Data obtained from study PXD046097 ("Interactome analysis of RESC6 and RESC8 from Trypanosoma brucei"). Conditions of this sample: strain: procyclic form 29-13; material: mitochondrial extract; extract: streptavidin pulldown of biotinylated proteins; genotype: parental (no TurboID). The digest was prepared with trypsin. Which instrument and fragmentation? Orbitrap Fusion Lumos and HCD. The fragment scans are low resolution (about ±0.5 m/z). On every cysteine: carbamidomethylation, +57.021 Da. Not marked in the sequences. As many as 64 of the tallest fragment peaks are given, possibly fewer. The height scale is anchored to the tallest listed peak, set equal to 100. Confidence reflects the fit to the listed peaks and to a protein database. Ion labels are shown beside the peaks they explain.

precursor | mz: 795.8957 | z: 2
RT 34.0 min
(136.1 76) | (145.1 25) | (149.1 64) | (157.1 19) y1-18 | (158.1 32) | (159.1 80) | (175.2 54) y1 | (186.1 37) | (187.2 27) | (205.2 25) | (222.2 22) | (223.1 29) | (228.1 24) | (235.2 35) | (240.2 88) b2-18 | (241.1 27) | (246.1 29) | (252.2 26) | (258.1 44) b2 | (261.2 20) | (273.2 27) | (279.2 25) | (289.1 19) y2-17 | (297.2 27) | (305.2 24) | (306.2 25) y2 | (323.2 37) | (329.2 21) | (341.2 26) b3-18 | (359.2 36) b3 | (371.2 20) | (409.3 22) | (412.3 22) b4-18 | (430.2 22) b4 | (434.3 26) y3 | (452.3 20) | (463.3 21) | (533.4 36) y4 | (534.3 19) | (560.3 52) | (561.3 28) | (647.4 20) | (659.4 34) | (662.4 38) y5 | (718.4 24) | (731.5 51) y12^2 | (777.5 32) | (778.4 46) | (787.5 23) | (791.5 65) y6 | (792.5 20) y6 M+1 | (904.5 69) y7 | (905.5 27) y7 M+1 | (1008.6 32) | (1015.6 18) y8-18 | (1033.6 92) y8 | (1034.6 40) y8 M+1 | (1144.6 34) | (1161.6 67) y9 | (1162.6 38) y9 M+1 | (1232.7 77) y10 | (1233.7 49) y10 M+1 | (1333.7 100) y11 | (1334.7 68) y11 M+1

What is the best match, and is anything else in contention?
EKTAQELEEVQMR (very strong)

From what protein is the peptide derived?
DM10 domain-containing protein (Tb11.47.0006, Q387A9), residues 395 to 407.